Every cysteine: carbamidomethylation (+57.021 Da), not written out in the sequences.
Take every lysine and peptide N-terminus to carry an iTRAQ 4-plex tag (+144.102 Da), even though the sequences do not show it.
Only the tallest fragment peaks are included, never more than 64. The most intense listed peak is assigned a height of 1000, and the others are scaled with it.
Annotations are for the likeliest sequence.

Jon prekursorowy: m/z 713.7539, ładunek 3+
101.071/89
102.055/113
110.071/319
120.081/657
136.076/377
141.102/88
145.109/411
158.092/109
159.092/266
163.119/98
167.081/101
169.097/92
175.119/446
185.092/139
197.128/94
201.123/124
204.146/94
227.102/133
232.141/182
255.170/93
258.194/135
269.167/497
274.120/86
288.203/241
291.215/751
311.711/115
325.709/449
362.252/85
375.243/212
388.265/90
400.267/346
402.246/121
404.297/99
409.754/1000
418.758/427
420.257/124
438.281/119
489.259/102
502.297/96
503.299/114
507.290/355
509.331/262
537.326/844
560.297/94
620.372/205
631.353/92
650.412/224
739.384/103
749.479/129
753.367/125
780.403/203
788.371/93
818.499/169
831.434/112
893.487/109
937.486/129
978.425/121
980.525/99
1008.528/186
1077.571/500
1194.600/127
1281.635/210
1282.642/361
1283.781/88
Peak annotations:
mz,ion
291.22,y1 +K
420.26,y2 +E
507.29,y3 +S
620.37,y4 +L
780.40,y5 +C
893.49,y6 +L
980.53,y7 +S
1077.57,y8 +P
258.19,b1 +I
400.27,b3 +AA
537.33,b4 +H
269.17,b4++
650.41,b5 +I
325.71,b5++
749.48,b6 +V
375.24,b6++
418.76,b7++ +S
402.25,y2-H2O
818.50,b7-H2O
409.75,b7-H2O++
509.33,a4
167.08,internal PS-H2O
185.09,internal PS
201.12,internal SI
274.12,internal LC
102.06,E immonium
110.07,H immonium
145.11,cleaved tag
Peptide: IAAHIVSILPSLCLSEK
Certainty: secure, 99%
Mods: only the fixed ones
Precursor mass error: +1.0 ppm
Backbone bonds with an ion: 14 of 16
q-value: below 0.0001
Protein's organism: Mus musculus

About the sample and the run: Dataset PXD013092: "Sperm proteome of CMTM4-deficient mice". Source species: Mus musculus. Recorded for this sample: material: sperm; itraq mix: Cmtm4 knockout and wild type. Digestion: trypsin. For these measurements the instrument was Q Exactive.